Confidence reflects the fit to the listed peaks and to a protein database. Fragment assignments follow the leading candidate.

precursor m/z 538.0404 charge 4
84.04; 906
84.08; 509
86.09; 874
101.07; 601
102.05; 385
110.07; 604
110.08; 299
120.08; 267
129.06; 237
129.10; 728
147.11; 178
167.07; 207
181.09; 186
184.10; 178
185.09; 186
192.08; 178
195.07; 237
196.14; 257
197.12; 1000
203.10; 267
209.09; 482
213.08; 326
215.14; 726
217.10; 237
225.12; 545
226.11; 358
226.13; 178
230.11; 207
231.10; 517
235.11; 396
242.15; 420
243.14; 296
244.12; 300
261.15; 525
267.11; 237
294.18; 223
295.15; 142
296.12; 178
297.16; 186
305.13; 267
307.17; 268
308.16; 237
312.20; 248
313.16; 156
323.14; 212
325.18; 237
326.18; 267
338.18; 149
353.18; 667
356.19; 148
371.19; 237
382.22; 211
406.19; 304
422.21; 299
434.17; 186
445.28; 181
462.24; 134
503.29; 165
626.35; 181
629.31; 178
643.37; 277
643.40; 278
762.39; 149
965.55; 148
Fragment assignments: 147.11 is y1, 261.15 is y2, 445.28 is y4, 643.37 is y6, 965.55 is y9, 243.14 is b2, 371.19 is b3, 129.10 is y1-H2O, 244.12 is y2-NH3, 626.35 is y6-NH3, 382.22 is y7-NH3++, 225.12 is b2-H2O, 353.18 is b3-H2O, 102.05 is a1, 215.14 is a2, 323.14 is NAH internal, 356.19 is LQN internal, 84.04 is E-H2O immonium, 84.08 is K-NH3 immonium, 86.09 is L/I immonium, 110.07 is H immonium
Sequence: ELQITQTELQNAHPTLANK [0.90]
Modifications: none
Formula: C92H153N27O32
Mass error: +7.0 ppm
Backbone bonds with an ion: 7 of 18
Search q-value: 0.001
Organism: Helicobacter pylori
Stretches of unproven order: E1-L2, I4-Q10, N11-H13, P14-T15, L16-A17

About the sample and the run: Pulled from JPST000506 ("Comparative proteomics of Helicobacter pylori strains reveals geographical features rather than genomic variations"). The peptides result from digestion with trypsin.